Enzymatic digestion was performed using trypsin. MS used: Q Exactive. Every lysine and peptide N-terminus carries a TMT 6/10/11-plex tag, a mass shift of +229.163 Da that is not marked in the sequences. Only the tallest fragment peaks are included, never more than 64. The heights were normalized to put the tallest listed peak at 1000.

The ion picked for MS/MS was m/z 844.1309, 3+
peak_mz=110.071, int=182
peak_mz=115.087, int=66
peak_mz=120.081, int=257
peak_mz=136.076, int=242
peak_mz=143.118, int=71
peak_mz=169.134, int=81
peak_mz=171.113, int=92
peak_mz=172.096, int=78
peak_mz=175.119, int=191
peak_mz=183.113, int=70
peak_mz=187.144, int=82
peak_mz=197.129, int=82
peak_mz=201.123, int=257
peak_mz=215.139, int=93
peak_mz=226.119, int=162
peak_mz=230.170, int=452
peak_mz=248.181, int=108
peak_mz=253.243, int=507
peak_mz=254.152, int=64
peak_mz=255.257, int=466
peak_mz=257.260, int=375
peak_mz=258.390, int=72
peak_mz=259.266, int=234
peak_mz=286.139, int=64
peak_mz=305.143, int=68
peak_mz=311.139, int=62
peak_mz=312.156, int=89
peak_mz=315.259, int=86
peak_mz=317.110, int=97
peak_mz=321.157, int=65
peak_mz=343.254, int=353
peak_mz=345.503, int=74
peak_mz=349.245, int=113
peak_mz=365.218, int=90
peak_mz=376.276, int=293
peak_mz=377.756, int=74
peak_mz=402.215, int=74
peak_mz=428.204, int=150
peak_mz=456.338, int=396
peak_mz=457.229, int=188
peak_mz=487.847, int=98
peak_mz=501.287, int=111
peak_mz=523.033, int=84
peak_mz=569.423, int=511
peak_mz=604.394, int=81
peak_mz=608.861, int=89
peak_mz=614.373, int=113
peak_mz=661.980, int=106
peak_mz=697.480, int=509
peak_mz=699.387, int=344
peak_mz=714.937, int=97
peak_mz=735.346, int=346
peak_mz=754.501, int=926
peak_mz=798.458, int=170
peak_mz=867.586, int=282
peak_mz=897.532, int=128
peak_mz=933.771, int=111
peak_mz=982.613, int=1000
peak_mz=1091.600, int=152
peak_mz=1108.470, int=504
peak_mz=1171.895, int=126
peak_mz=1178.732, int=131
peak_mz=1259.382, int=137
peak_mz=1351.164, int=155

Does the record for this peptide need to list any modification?
No.

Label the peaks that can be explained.
  175.119 y1
  735.346 y5
  1108.470 y9
  343.254 b1
  456.338 b2
  569.423 b3
  697.480 b4
  754.501 b5
  867.586 b6
  982.613 b7
  321.157 y2-NH3
  1178.732 b9-H2O
  315.259 a1
  143.118 internal GL-CO
  171.113 internal GL
  187.144 internal IT-CO
  197.129 internal IT-H2O
  215.139 internal IT
  286.139 internal GLD
  311.139 internal FY
  317.110 internal SND
  120.081 immonium F
  136.076 immonium Y
  230.170 whole tag

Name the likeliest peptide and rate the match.
LLLQGLDITILGSNDFYSYR
Reliability: high, 99%

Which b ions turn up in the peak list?
b1, b2, b3, b4, b5, b6 and b7.

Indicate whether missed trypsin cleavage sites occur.
There are none.

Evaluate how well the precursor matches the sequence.
The theoretical value, m/z 844.1300, yields a relative error of +1.1 ppm.

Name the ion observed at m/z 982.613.
The ion b7 gives the peak at m/z 982.613; it corresponds to the first 7 residues (LLLQGLD), charge 1+.